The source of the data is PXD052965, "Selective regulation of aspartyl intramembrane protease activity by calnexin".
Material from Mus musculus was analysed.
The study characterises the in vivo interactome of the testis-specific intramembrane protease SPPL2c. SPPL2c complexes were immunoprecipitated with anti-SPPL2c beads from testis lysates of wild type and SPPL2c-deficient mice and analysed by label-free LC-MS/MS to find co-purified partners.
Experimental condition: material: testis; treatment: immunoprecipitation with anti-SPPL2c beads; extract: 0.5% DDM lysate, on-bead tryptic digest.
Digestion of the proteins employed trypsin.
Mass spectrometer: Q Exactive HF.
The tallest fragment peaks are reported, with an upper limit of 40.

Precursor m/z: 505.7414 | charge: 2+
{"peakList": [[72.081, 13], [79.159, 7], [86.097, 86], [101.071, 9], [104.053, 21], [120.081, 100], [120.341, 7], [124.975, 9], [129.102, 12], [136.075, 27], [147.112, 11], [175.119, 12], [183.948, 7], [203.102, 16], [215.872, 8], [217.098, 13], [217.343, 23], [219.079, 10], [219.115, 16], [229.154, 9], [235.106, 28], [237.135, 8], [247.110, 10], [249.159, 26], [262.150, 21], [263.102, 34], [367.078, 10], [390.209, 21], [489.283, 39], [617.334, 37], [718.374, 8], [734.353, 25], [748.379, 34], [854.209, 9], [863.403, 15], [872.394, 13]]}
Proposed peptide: FDMQVQSR
Conf.: 0.99
Mods: none; Precursor error: +3.1 ppm; Backbone bonds with an ion: 6 of 7; From protein: Signal peptide peptidase-like 2C (Sppl2c, A2A6C4); Location: 471-478; Taxon: Mus musculus; Stretches of unproven order: Q4-V5
Fragment matches: 72.081 = Imm-V, 101.071 = Imm-Q, 104.053 = Imm-M, 120.081 = Imm-F, 175.119 = y1, 235.106 = a2, 262.150 = y2, 263.102 = b2, 390.209 = y3, 617.334 = y5, 748.379 = y6, 863.403 = y7